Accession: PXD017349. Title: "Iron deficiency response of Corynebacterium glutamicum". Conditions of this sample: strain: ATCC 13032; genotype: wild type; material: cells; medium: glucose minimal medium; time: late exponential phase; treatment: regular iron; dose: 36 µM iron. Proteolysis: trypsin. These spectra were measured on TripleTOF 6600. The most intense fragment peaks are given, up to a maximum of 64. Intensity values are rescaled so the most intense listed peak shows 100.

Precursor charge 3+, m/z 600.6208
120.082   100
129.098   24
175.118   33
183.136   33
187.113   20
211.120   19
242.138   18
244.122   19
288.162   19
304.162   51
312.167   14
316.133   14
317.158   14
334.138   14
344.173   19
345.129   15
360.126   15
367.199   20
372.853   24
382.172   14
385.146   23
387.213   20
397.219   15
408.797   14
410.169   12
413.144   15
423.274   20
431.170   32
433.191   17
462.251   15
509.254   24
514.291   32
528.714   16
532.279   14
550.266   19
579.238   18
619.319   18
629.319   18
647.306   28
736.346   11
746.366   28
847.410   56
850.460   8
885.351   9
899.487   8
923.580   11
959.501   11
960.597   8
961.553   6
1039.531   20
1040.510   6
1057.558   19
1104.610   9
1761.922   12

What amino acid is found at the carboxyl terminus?
R = arginine.

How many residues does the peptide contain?
It has 15 residues.

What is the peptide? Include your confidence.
{"EGFDFFPLTVDVEER": "99%"}

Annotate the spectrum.
120.082	imm. F
175.118	y1+
304.162	y2+
316.133	b3-H2O+
334.138	b3+
410.169	int FDF
532.279	y4+
647.306	y5+
746.366	y6+
847.410	y7+
1039.531	y9-H2O+
1040.510	y9-NH3+
1057.558	y9+

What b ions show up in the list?
b3.

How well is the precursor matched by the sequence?
From the calculated m/z, 600.6211, an error of -0.4 ppm follows.

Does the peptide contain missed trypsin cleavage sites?
No missed sites.